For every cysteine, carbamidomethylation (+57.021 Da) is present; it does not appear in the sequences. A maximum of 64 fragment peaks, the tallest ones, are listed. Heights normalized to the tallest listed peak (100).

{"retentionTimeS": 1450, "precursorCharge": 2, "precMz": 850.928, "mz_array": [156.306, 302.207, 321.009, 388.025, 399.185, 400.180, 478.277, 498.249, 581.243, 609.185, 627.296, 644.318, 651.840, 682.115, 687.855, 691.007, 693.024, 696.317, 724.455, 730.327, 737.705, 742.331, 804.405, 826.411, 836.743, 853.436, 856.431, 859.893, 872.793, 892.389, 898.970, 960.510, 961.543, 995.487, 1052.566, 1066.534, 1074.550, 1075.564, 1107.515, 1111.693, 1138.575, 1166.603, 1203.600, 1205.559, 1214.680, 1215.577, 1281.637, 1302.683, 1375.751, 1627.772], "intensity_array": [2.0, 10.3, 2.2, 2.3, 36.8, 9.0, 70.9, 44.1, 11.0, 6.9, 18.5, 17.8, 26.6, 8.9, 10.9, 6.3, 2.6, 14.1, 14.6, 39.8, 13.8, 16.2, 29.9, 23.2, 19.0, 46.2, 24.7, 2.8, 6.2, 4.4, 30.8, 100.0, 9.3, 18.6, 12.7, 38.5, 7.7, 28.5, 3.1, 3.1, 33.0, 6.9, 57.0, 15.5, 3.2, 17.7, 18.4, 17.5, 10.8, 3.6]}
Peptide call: (+42.01)-ADVAVENPANTVPPHK (prob. 90%)
Elemental formula: C74H117N21O25; Monoisotopic mass: 1699.8529 Da; Share of listed intensity explained: 41%; Bond coverage: 5 of 15; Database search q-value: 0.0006; From protein: 26S proteasome regulatory subunit 6B homolog (PDIGIT_LOCUS11577, A0A9W4XNI8); Position in protein: 2-17; Precursor neutral mass: 1699.841 Da; Order taken from the database: A1-A4, P8-V12, P13-K16
Explained peaks: 478.277 -> y4; 960.510 -> y9; 1074.550 -> y10 +N; 1203.600 -> y11 +E; 1302.683 -> y12 +V; 651.840 -> y12++; 399.185 -> b4; 498.249 -> b5 +V; 627.296 -> b6 +E; 892.389 -> b9-NH3; 1107.515 -> b11-NH3; 1205.559 -> b12-H2O

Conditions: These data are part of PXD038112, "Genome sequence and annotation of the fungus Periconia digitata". The sample material stems from Periconia digitata. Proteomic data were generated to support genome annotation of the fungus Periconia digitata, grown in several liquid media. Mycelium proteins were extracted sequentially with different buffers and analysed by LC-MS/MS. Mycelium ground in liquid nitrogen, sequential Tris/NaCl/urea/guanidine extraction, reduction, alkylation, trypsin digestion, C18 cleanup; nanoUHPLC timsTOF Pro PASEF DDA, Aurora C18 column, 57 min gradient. enzyme=trypsin. Data acquired on timsTOF Pro.